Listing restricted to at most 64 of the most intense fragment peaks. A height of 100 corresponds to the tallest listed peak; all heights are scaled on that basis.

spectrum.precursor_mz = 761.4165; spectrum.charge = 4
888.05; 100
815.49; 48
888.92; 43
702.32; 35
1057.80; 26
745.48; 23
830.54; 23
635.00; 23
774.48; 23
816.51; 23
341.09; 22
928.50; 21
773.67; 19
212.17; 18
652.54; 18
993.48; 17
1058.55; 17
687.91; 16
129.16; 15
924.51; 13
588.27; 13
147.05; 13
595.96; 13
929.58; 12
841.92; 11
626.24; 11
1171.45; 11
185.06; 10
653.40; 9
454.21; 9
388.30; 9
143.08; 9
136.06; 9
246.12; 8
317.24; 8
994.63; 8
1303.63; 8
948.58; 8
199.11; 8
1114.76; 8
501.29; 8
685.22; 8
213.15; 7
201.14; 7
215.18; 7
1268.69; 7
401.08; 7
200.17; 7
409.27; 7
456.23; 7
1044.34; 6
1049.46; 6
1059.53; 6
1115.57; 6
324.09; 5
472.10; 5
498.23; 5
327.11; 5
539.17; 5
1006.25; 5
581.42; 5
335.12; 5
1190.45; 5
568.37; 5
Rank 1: KLQQYREMLIADGIDPNELLNSLAAVK
Conf.: high
Modifications: none
Precursor error: +4.9 ppm
Intensity explained: 58%
Bond coverage: 20 of 26
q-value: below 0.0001
Residues the ladder does not order: K1-Q4, Y5-R6, E7-M8, P16-N17
Annotation: 136.06 (imm(Y)), 147.05 (y1), 246.12 (y2), 317.24 (y3), 388.30 (y4), 409.27 (b6^2), 498.23 (b4), 501.29 (y5), 539.17 (b8^2), 588.27 (y6), 595.96 (b9^2), 635.00 (y12^2), 652.54 (b10^2), 687.91 (b11^2), 702.32 (y7), 745.48 (b12^2), 773.67 (b13^2), 815.49 (y8), 816.51 (y8 isotope), 830.54 (b14^2), 888.05 (b15^2), 928.50 (y9), 929.58 (y9 isotope), 993.48 (b17^2), 1114.76 (b19^2), 1171.45 (b20^2 or y11), 1190.45 (b9), 1268.69 (y12), 1303.63 (b10)

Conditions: Digestion of the proteins employed trypsin. Spectra from Orbitrap Fusion, fragmentation method HCD. Expect fragment mass errors of up to 0.5 m/z.